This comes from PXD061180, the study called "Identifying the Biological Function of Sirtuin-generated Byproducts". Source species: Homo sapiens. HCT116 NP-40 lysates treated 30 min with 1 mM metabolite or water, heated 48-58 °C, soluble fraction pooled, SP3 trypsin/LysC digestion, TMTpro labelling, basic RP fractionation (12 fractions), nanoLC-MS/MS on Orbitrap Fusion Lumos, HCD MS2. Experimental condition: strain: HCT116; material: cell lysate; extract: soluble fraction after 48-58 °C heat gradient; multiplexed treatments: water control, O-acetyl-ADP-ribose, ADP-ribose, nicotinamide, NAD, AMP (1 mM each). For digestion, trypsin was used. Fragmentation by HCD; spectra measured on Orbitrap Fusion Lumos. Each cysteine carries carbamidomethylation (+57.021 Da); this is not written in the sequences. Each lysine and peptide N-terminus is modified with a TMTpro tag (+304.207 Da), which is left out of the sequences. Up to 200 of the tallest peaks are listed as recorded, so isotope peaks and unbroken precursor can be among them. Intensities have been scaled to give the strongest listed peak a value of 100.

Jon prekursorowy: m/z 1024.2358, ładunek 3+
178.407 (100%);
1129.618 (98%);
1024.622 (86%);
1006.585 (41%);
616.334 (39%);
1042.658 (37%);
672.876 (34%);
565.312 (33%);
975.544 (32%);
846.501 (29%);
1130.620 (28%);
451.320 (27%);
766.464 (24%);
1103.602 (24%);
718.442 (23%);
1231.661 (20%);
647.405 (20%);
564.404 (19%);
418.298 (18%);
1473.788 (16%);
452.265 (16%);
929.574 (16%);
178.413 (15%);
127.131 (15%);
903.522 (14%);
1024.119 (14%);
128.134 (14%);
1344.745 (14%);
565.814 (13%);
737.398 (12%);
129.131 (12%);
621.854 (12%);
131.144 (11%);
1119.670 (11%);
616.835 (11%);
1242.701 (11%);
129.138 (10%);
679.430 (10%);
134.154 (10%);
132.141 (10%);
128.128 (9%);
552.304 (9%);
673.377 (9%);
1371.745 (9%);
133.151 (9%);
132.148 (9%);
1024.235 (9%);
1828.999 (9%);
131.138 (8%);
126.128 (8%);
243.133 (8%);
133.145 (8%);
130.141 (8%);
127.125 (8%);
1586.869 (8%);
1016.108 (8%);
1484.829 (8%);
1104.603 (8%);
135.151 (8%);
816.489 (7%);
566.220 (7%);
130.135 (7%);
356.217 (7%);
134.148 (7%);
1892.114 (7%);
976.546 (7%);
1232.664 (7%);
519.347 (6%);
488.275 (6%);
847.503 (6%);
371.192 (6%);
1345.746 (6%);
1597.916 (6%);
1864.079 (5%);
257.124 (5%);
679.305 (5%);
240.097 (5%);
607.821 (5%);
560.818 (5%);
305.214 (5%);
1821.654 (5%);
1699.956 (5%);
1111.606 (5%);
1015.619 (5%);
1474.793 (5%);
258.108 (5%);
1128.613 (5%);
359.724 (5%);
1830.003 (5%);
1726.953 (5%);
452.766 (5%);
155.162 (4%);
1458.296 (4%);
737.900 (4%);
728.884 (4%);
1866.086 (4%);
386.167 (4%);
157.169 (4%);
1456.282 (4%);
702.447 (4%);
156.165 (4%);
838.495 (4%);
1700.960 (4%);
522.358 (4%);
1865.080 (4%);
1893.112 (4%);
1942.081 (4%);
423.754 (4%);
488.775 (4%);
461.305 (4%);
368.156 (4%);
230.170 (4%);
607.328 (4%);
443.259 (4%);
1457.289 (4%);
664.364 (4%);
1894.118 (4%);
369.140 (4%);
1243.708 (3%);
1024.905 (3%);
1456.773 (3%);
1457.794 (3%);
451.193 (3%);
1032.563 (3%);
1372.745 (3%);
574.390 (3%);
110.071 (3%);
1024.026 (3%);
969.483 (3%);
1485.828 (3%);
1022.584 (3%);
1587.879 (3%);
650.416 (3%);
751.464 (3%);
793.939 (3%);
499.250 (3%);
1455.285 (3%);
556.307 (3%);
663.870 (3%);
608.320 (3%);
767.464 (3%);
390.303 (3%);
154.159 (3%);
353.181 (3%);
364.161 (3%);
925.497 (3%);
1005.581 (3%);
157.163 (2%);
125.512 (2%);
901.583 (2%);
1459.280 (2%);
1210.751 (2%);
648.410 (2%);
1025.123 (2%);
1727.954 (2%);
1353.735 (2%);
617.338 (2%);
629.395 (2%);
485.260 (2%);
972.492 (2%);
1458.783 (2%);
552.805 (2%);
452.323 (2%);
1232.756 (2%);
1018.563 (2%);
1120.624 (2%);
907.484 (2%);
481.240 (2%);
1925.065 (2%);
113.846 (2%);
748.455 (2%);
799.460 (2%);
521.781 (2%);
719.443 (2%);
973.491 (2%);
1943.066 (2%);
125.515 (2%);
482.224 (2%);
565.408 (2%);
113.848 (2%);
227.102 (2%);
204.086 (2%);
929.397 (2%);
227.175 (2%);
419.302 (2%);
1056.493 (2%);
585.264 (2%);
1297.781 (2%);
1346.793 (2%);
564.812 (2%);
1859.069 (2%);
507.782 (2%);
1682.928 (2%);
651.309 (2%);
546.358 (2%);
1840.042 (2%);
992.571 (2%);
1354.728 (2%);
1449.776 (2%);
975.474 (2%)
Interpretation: ITQAQEQQIELLEIPEHSDIK (very high, 99%)
Monoisotopic mass: 3069.6843 Da | Mass error: +0.4 ppm | Matched intensity: 57% | Backbone bonds with an ion: 20 of 20 | Measured neutral mass: 3069.686 Da | Specificity: one end was not made by the enzyme | Residues whose order the peaks leave open: none
Ion assignments: imm(H) 110.07 | reporter 126.13 | reporter 127.13 | reporter 127.13 | reporter 128.13 | reporter 128.13 | reporter 129.13 | reporter 129.14 | reporter 130.14 | reporter 130.14 | reporter 131.14 | reporter 131.14 | reporter 132.14 | reporter 132.15 | reporter 133.15 | reporter 133.15 | reporter 134.15 | reporter 134.15 | reporter 135.15 | PE internal 227.10 | LL internal 227.18 | QE-H2O internal 240.10 | IE internal 243.13 | QQ internal 257.12 | QE internal 258.11 | cleaved tag 305.21 | QIE-H2O internal 353.18 | IEL internal 356.22 | PEH internal 364.16 | QEQ-H2O internal 368.16 | QIE internal 371.19 | QEQ internal 386.17 | a1+ 390.30 | b1+ 418.30 | b1+ M+1 419.30 | y5-H2O++ 443.26 | PEHS internal 451.19 | y1+ 451.32 | y5++ 452.27 | y1+ M+1 452.32 | y5++ M+1 452.77 | ELLE internal 485.26 | EQQI internal 499.25 | y6-H2O++ 507.78 | b2+ 519.35 | y7-H2O++ 556.31 | y2+ 564.40 | y7++ 565.31 | y2+ M+1 565.41 | y7++ M+1 565.81 | PEHSD internal 566.22 | y8++ 621.85 | b3-H2O+ 629.40 | b3+ 647.41 | b3+ M+1 648.41 | PEHSDI internal 679.31 | y3+ 679.43 | b4+ 718.44 | b4+ M+1 719.44 | y4-H2O+ 748.46 | y4+ 766.46 | y4+ M+1 767.46 | y11++ 799.46 | b5+ 846.50 | b5+ M+1 847.50 | y5+ 903.52 | b6+ 975.54 | b6+ M+1 976.55 | precursor-NH3+++ 1018.56 | precursor+++ 1024.24 | y6+ 1032.56 | b7+ 1103.60 | b7+ M+1 1104.60 | y7-H2O+ 1111.61 | y7+ 1129.62 | y7+ M+1 1130.62 | b8+ 1231.66 | b8+ M+1 1232.66 | y8+ 1242.70 | y8+ M+1 1243.71 | b9+ 1344.75 | b9+ M+1 1345.75 | y9-H2O+ 1353.74 | y9-H2O+ M+1 1354.73 | y9+ 1371.75 | y9+ M+1 1372.75 | b10+ 1473.79 | b10+ M+1 1474.79 | y10+ 1484.83 | y10+ M+1 1485.83 | b11+ 1586.87 | b11+ M+1 1587.88 | y11+ 1597.92 | b12-NH3+ 1682.93 | b12+ 1699.96 | b12+ M+1 1700.96 | y12+ 1726.95 | y12+ M+1 1727.95 | b13+ 1829.00 | b13+ M+1 1830.00 | y13+ 1840.04 | b14-NH3+ 1925.07 | b14+ 1942.08